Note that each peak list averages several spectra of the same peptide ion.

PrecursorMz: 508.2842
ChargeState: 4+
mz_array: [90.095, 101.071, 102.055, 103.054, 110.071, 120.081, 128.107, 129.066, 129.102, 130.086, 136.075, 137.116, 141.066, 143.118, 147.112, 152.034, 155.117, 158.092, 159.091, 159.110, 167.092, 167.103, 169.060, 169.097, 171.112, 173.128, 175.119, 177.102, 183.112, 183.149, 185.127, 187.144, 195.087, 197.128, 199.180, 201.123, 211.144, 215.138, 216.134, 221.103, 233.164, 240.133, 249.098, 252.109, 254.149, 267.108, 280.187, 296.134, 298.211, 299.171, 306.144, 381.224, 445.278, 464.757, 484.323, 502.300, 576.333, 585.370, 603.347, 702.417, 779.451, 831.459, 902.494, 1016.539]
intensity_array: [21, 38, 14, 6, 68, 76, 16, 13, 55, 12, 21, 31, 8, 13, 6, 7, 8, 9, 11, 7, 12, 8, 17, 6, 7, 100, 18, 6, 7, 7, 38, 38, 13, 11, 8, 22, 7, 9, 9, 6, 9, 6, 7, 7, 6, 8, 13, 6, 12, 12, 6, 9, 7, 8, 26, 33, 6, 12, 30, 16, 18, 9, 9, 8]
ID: TVGQLLK(+8.01)EHNAEVTGFIR(+10.01) - 99%
Explained intensity: 50%
Protein: Elongation factor Ts (tsf, P0A6P1)
Residues: 241-258
Taxon: Escherichia coli
Order taken from the database: T1-V2, G3-H9
Peak labels:
185.127 y1 +R(+10.01)
298.211 y2 +I
445.278 y3 +F
502.300 y4 +G
603.347 y5 +T
702.417 y6 +V
831.459 y7 +E
902.494 y8 +A
1016.539 y9 +N
201.123 b2 +TV
183.112 b2-H2O
240.133 b3-H2O
173.128 a2
249.098 internal-EH-H2O
252.109 internal-HN
267.108 internal-EH
299.171 internal-GQL
306.144 internal-TGF
101.071 imm. Q
102.055 imm. E
110.071 imm. H
120.081 imm. F

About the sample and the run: Species: Escherichia coli. Fragmented by HCD.